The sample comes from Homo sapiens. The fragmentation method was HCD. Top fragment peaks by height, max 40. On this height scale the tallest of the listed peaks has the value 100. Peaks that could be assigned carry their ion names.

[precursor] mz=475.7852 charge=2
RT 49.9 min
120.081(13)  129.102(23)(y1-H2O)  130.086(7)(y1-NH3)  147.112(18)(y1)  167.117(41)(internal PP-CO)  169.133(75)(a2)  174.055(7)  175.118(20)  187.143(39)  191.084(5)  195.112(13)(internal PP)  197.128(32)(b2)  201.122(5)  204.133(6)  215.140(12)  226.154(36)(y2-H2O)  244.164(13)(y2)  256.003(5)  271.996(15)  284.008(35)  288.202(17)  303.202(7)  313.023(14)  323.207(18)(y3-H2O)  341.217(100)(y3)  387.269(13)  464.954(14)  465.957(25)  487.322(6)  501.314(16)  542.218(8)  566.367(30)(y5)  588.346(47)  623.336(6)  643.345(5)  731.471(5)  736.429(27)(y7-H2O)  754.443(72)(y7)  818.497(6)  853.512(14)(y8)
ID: PVSTPKPPK
Posterior probability: 0.99
Precursor error: -4.0 ppm | Intensity explained: 60%